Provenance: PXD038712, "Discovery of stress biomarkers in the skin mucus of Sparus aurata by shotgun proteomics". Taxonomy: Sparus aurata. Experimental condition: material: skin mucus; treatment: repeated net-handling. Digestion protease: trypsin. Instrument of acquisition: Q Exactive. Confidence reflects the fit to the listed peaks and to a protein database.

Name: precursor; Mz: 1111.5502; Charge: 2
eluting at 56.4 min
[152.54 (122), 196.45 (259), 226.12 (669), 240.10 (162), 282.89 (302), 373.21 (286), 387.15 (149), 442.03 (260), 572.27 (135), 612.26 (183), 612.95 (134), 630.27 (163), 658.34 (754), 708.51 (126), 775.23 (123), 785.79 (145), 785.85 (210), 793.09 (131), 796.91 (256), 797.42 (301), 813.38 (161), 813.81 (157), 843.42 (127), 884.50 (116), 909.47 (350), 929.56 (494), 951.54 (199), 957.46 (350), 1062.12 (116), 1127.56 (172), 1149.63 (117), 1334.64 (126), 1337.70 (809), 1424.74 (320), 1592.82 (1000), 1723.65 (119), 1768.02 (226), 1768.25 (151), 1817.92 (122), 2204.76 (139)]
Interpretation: TSSEPQPASPLAVNGQPSTPEK (prob. 90%)
PTMs: none
Molecular formula: C94H152N26O36
Precursor mass error: -0.2 ppm
Explained intensity: 59%
Cleavages seen: 9 of 21
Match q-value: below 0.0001
Protein: Niban apoptosis regulator 1a (niban1a, A0A671URX7)
Location: 601-622
Taxon: Sparus aurata
Measured neutral mass: 2221.086 Da
What each peak is: y3 at 373.21; y6 at 658.34; y8 at 843.42; y9 at 957.46; y11 at 1127.56; y13 at 1337.70; y14 at 1424.74; y16 at 1592.82; y16^2 at 796.91; y18 at 1817.92; y18^2 at 909.47; b6 at 630.27; b4-H2O at 387.15; b6-H2O at 612.26; int PQ at 226.12; y16^2+i at 797.42